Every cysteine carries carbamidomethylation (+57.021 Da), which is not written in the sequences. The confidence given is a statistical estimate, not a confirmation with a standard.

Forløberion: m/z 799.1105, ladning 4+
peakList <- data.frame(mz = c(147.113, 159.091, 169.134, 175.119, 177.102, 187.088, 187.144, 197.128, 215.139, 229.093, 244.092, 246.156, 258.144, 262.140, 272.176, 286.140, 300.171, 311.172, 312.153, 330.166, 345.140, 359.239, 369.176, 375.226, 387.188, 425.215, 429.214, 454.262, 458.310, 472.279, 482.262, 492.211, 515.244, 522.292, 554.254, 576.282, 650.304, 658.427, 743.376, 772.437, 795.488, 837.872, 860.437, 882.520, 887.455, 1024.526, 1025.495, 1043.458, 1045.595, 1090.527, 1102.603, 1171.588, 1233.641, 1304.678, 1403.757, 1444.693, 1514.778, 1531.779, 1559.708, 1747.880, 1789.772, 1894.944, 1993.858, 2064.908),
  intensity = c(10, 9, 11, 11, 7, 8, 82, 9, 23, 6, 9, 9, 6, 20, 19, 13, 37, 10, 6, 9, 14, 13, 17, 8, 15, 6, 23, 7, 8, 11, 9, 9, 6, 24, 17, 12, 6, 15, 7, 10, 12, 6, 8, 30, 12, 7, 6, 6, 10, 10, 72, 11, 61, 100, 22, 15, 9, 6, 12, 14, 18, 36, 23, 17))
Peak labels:
ion	m/z
y1 +K	147.113
y2 +D	262.140
y3 +L	375.226
y4 +F	522.292
y6 +HI	772.437
y7 +D	887.455
y8 +H	1024.526
y9 +F	1171.588
y12 +GSE	1444.693
y13 +D	1559.708
y14^2 +D	837.872
y15 +D	1789.772
y17 +GF	1993.858
y18 +A	2064.908
b2 +LW	300.171
b3 +E	429.214
b4 +F	576.282
a2	272.176
internal-PVN	311.172
internal-PVNN	425.215
internal-PVNNE	554.254
immonium W	159.091
Sequence: LWEFPVNNEAGFDDDGSEFHDHIFLDK (0.99)
Mods: none
Chemical formula: C146H197N35O47
Calculated mass: 3192.4101 Da
Precursor mass error: +0.9 ppm
Backbone bonds with an ion: 17 of 26
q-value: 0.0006
Neutral mass: 3192.413 Da

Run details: The sample was taken from Cricetulus griseus. Proteolysis was carried out with trypsin. Analysis was carried out on Q Exactive HF. These are deconvoluted peaks, so an ion of higher charge, the precursor included, can appear at its 1+ m/z.